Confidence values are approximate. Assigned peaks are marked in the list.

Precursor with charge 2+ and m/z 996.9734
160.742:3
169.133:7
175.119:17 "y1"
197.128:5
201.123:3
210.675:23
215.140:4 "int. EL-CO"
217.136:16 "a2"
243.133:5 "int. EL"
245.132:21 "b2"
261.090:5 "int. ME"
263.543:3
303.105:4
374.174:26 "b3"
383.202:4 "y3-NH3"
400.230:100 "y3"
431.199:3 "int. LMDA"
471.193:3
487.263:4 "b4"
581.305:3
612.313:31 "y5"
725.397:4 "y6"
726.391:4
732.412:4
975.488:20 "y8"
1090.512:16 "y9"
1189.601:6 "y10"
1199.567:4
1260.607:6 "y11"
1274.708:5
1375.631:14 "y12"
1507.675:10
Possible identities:
- IMELMDAVDSYIPDPQR (very strong, 99%)
Share of listed intensity explained: 79%
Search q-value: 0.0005

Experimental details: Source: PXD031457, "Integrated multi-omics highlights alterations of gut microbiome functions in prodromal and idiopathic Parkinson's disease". Multi-omics study (metagenomics, metatranscriptomics, metabolomics and metaproteomics) of fecal microbiomes from people with Parkinson's disease, people with idiopathic REM sleep behaviour disorder (a prodrome of Parkinson's disease) and healthy controls. These runs are label-free metaproteomics of stool samples, aimed at functional differences of the gut microbiome between the groups. Sample conditions: organism: human gut metagenome; material: feces; clinical group: idiopathic REM sleep behaviour disorder. Proteolytic enzyme: trypsin. These spectra were measured on Q Exactive HF.